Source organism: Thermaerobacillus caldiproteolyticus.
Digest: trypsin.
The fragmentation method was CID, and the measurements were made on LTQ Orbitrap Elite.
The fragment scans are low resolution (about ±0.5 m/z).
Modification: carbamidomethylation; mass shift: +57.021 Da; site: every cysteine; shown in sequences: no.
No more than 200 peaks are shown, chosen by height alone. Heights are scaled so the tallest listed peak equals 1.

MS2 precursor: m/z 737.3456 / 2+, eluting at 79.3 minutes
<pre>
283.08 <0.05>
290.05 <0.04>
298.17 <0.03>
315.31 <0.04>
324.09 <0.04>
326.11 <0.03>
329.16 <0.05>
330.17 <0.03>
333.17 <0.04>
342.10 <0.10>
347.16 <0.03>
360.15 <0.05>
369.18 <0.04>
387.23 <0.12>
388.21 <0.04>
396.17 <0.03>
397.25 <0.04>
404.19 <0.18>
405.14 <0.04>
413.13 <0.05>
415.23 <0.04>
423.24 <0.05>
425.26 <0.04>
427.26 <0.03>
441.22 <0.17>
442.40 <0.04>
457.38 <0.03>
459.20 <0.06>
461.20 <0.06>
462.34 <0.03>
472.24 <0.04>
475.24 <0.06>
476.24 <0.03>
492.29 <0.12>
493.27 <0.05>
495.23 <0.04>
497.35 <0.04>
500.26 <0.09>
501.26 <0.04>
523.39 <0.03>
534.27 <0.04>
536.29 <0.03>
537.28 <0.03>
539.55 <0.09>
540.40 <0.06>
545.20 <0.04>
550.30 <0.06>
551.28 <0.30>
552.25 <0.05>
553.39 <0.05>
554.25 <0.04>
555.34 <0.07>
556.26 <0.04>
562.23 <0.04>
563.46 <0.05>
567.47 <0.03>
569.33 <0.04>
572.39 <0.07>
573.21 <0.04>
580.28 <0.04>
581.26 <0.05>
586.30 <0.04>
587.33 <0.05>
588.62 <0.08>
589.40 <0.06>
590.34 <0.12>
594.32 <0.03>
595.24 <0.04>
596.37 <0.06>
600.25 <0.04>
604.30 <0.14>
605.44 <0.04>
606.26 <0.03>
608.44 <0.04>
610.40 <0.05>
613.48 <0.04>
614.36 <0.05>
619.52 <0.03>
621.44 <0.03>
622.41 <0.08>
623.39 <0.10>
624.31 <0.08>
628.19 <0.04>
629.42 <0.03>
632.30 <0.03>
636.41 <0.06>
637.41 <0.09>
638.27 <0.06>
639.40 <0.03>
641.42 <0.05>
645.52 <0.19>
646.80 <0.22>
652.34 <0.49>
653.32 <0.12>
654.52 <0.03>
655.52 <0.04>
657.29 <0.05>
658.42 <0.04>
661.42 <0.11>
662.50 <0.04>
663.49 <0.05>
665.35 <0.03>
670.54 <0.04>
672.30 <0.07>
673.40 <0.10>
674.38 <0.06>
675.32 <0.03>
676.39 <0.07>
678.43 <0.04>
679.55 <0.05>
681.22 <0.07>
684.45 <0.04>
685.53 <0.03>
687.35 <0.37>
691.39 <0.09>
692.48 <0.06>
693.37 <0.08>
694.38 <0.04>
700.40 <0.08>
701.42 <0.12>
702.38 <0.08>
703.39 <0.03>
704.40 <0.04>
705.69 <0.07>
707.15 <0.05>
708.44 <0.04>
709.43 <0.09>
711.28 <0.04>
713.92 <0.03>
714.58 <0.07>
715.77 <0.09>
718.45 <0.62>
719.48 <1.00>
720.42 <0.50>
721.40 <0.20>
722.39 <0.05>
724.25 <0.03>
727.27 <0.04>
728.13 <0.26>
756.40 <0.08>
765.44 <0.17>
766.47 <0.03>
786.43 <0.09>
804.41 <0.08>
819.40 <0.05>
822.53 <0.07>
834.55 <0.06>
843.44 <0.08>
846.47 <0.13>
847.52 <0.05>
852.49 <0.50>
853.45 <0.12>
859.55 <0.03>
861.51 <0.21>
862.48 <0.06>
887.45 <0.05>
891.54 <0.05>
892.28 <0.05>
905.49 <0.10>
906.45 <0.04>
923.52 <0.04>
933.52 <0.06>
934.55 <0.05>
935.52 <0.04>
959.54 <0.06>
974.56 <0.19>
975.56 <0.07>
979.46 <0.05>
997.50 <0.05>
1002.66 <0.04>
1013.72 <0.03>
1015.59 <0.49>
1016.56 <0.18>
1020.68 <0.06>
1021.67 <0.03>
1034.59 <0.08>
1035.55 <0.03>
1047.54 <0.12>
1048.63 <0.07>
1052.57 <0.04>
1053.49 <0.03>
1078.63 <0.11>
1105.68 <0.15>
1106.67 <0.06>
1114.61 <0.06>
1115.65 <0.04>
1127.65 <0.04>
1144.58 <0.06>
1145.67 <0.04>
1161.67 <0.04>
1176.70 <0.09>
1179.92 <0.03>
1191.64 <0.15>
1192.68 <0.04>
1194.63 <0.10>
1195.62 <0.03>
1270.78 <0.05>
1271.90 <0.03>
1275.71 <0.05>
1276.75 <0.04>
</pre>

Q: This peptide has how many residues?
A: A total of 13 residues.

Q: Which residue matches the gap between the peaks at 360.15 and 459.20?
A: It works out to 99.05, which fits valine (V) (residue mass 99.07).

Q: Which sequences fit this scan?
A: ETEVYSLTFGGDR 0.99

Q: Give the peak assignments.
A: 852.49 (y8), 652.34 (y6), 1015.59 (y9), 551.28 (y5), 404.19 (y4), 1016.56 (y9 isotope), 765.44 (y7), 441.22 (b4-H2O), 604.30 (b5-H2O), 853.45 (y8 isotope), 653.32 (y6 isotope), 387.23 (y4-NH3), 342.10 (b3-H2O), 905.49 (b8-H2O), 709.43 (b6), 691.39 (b6-H2O), 804.41 (b7-H2O), 622.41 (b5 or y11 2+), 1114.61 (y10), 459.20 (b4), 552.25 (y5 isotope), 360.15 (b3), 997.50 (y9-H2O), 923.52 (b8), 605.44 (b5-H2O isotope), 442.40 (b4-H2O isotope), 388.21 (y4-NH3 isotope), 1052.57 (b9-H2O), 1115.65 (y10 isotope), 405.14 (y4 isotope), 906.45 (b8-H2O isotope), 1127.65 (b10), 594.32 (a5), 766.47 (y7 isotope), 1053.49 (b9-H2O isotope), 347.16 (y3)

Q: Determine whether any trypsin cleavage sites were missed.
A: It has none.

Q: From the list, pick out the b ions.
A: b3, b4, b6, b8 and b10.

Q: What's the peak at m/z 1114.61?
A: The signal at m/z 1114.61 corresponds to y10, namely the last 10 residues (VYSLTFGGDR), charge 1+.

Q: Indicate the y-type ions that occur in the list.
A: y3, y4, y5, y6, y7, y8, y9 and y10.